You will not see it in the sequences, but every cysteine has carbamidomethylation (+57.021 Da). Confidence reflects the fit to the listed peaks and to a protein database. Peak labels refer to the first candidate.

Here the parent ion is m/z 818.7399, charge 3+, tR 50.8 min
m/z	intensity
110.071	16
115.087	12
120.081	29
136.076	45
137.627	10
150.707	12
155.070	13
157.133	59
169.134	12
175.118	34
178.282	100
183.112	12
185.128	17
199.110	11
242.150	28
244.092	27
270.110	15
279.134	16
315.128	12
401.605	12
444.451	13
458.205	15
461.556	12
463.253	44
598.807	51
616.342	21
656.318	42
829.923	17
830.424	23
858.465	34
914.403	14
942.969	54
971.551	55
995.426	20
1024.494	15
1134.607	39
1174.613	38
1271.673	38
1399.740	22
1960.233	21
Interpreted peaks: 110.071: immonium H, 136.076: immonium Y, 157.133: a2, 175.118: y1, 185.128: b2, 242.150: b3, 244.092: int. GAD, 315.128: int. GADA, 616.342: y6, 829.923: y15²⁺, 830.424: y15²⁺ M+1, 858.465: y8, 942.969: y17²⁺, 971.551: y9, 1134.607: y10, 1271.673: y11, 1399.740: y12
ID: ALGADAAPEGMAQHYLELGAEIAR
Match probability: 90%
Mods: none | Elemental formula: C106H168N30O35S | Intensity explained: 50% | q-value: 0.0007 | From protein: Mannosyl-oligosaccharide 1,2-alpha-mannosidase IA (MAN1A1, P33908) | Protein positions: 483-506 | Measured neutral mass: 2453.198 Da | Specificity: one end was not made by the enzyme

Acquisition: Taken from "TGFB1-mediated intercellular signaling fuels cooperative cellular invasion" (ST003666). Biological source: Homo sapiens. The sample: material: conditioned medium; strain: follower subpopulation. The digesting enzyme was trypsin. The fragmentation method was HCD, and the measurements were made on Thermo Orbitrap Fusion Lumos Tribrid.